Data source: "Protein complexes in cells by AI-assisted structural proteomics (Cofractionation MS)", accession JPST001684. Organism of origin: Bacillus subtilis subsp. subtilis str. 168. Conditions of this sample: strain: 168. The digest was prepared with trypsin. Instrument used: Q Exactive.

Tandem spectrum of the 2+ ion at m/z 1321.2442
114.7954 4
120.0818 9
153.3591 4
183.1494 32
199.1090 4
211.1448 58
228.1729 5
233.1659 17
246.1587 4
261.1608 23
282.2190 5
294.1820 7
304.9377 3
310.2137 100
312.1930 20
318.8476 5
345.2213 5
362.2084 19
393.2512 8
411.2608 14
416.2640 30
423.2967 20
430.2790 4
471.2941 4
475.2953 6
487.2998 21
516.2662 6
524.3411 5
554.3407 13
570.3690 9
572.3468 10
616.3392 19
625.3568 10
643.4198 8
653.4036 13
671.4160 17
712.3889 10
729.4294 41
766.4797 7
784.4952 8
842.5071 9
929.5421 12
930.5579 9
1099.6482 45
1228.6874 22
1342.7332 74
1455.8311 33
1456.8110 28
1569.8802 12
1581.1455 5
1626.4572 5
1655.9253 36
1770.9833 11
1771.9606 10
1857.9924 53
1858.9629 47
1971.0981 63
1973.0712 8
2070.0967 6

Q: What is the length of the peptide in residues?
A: 25 amino acid residues.

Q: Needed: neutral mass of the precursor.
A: The expression (m/z − 1.00728) × 2 evaluates to 2640.474 Da.

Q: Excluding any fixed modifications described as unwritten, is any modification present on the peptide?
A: Modifications to report: none.

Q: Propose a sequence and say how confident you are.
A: FLTPLVISDSLLNEGLSILEAGLRA (confidence 99%)

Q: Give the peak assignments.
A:
| m/z | ion |
|---|---|
| 120.0818 | imm F |
| 183.1494 | internal PL-CO |
| 199.1090 | internal TP |
| 211.1448 | internal PL |
| 233.1659 | a2 |
| 246.1587 | y2 |
| 261.1608 | b2 |
| 294.1820 | internal LTP-H2O |
| 310.2137 | internal PLV |
| 312.1930 | internal LTP |
| 362.2084 | b3 |
| 411.2608 | internal TPLV |
| 416.2640 | y4 |
| 423.2967 | internal PLVI |
| 487.2998 | y5 |
| 554.3407 | b5-H2O |
| 572.3468 | b5 |
| 616.3392 | y6 |
| 625.3568 | internal PLVISD |
| 643.4198 | a6 |
| 653.4036 | b6-H2O |
| 671.4160 | b6 |
| 712.3889 | y7-NH3 |
| 729.4294 | y7 |
| 766.4797 | b7-H2O |
| 784.4952 | b7 |
| 842.5071 | y8 |
| 929.5421 | y9 |
| 1099.6482 | y11 |
| 1228.6874 | y12 |
| 1342.7332 | y13 |
| 1455.8311 | y14 |
| 1655.9253 | y16 |
| 1770.9833 | y17 |
| 1857.9924 | y18 |
| 1971.0981 | y19 |

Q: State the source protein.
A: Probable 4-aminobutyrate aminotransferase (gabT, P94427), residues 412 to 436.

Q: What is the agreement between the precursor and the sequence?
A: Expected m/z 1321.2442; deviation 0.0 ppm.